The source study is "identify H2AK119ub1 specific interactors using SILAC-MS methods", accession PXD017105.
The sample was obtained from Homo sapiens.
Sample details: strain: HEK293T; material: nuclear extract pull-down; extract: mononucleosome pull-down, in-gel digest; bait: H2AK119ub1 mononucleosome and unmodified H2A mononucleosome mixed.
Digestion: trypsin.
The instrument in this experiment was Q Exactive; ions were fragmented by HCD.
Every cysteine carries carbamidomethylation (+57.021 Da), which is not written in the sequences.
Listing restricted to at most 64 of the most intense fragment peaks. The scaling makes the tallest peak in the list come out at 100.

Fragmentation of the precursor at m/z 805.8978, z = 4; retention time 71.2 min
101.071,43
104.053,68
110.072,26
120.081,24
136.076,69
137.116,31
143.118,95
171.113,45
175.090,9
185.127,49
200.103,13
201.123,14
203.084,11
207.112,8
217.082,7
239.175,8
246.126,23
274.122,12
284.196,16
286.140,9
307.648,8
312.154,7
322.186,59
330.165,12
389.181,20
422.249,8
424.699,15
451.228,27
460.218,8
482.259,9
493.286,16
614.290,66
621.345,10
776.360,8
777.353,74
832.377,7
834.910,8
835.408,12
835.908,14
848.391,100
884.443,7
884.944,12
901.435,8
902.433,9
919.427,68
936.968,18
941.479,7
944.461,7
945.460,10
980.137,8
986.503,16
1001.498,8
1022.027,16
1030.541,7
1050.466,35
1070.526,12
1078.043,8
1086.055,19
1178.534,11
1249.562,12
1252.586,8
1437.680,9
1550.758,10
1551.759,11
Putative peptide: GLLSELLHNCDGQLK(+8)GEVAQMAAYYEHR(+10), probability 0.99
Elemental formula: C126[13C]12H216N34[15N]6O44S2 | Mass error: +1.9 ppm | Intensity explained: 82% | Cleavages seen: 17 of 27 | Precursor neutral mass: 3219.562 Da | Stretches of unproven order: G1-L2, S4-L7, H8-D11, G12-Q13, K15-E17
Fragment matches: y6 at 848.391, a2 at 143.118, y5 at 777.353, Y immonium at 136.076, y7 at 919.427, M immonium at 104.053, y4 at 614.290, y2 at 322.186, y1 at 185.127, b2 at 171.113, Q immonium at 101.071, y8 at 1050.466, y3 at 451.228, H immonium at 110.072, y5++ at 389.181, b20++ at 1086.055, b17++ at 936.968, b19++ at 1022.027, b18++ at 986.503, b3 at 284.196, y6++ at 424.699, y14++ at 835.908, internal LS at 201.123, internal AQ at 200.103, internal MAA at 274.122, y10 at 1249.562, internal LSE at 330.165, y9 at 1178.534, internal MA at 203.084, b14 iso1 at 1551.759, b14 at 1550.758, internal MA-CO at 175.090, b13 at 1437.680, b5-H2O at 482.259, internal GEV at 286.140, internal K(+8)GEV at 422.249, b11 at 1252.586, y7++ at 460.218, y4++ at 307.648, internal SE at 217.082, internal LSE-H2O at 312.154, y21+++ at 832.377